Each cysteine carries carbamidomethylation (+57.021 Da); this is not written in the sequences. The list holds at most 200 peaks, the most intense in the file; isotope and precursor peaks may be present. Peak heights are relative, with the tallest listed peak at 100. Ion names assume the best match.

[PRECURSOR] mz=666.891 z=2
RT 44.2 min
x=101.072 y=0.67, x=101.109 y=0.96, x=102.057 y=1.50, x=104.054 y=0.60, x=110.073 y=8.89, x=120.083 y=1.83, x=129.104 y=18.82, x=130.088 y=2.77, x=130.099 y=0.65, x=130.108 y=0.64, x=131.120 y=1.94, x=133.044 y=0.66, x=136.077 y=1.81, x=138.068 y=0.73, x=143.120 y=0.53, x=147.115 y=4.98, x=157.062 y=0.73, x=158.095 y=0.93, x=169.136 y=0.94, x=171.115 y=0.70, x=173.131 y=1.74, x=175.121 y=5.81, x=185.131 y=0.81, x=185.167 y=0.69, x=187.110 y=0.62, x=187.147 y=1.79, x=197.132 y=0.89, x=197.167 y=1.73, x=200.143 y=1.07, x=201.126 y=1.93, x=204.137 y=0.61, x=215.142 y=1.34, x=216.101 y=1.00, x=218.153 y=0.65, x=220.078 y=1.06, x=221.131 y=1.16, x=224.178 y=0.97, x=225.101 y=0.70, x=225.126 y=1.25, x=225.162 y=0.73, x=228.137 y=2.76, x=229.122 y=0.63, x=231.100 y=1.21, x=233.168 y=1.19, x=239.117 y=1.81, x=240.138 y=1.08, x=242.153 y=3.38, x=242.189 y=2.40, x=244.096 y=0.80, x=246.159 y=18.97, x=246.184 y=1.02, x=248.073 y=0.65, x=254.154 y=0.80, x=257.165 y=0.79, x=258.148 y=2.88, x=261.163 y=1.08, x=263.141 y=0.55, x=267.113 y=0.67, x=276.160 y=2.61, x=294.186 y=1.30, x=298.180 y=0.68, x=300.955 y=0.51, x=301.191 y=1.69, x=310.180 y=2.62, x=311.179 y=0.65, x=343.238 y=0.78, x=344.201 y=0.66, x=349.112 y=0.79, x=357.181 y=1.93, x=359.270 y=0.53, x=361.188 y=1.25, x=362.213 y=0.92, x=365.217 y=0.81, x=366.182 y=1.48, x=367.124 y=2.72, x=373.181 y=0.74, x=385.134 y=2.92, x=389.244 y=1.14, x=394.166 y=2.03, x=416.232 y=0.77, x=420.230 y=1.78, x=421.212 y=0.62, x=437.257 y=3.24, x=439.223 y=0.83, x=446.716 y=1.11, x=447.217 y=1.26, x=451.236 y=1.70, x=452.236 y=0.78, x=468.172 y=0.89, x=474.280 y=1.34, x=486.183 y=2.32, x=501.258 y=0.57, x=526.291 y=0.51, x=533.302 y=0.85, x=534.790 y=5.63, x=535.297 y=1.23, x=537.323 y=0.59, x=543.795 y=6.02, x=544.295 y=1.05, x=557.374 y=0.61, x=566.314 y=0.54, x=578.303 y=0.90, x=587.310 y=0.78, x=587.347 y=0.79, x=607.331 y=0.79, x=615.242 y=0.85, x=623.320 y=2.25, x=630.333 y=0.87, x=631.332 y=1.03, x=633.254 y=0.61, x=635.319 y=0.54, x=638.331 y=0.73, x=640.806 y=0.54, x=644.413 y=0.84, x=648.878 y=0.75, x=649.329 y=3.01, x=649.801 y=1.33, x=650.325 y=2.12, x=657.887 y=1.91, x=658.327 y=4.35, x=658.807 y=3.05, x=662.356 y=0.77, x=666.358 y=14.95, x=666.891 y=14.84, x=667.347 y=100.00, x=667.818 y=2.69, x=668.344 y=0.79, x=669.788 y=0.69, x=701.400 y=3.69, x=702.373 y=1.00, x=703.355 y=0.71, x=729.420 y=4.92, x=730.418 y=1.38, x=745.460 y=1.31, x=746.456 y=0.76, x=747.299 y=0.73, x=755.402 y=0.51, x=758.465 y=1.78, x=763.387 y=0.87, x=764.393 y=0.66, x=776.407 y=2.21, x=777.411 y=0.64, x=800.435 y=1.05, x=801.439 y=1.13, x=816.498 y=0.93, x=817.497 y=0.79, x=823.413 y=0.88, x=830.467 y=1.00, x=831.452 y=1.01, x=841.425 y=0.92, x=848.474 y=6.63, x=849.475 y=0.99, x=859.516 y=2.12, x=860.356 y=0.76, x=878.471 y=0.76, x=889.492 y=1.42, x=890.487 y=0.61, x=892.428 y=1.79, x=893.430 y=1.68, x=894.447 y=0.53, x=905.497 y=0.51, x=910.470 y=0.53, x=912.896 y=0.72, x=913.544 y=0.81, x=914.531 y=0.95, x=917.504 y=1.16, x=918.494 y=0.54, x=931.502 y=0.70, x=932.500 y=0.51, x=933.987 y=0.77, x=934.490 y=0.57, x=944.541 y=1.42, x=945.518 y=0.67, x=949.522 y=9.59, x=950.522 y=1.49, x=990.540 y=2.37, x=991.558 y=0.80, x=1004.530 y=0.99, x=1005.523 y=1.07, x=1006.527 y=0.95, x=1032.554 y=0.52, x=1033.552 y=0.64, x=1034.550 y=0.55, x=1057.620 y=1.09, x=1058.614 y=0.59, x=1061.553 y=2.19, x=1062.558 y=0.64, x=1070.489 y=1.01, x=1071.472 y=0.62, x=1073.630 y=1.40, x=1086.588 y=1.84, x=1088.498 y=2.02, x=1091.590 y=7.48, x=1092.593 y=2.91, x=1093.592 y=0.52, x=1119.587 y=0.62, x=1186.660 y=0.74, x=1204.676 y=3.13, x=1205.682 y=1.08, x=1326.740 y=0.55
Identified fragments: 147.115 y1, 276.160 y2, 389.244 y3, 662.356 y5, 776.407 y6, 889.492 y7, 990.540 y8, 1091.590 y9, 1204.676 y10, 242.189 b2, 343.238 b3, 557.374 b5, 831.452 b7, 416.232 b7++, 944.541 b8, 1057.620 b9, 1186.660 b10, 129.104 y1-H2O, 130.088 y1-NH3, 258.148 y2-H2O, 224.178 b2-H2O, 225.162 b2-NH3, 101.109 a1, 657.887 parent-H2O++, 666.891 parent++, 102.057 Imm-E, 133.044 Imm-C(cam), 130.108 y1-H2O isotope, 777.411 y6 isotope, 1058.614 b9 isotope, 1092.593 y9 isotope, 1093.592 y9 2nd isotope, 1205.682 y10 isotope
Top hit: KLTTLNCLIEK (near certain, 99%)
Chemical formula: C58H105N15O18S; Monoisotopic mass: 1331.7483 Da; Share of listed intensity explained: 19%; Cleavages seen: 10 of 10; From protein: Acyl-CoA dehydratase activase-related protein (RAK27_08975, A0AAW9JT65); Neutral mass: 1331.767 Da; Order taken from the database: none

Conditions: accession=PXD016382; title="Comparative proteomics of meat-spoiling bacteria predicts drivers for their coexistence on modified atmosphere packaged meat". Experimental condition: material: bacterial cells; medium: meat simulation medium; time: exponential growth phase. The sample was digested using trypsin. Instrument = Q Exactive HF-X; fragmentation = HCD.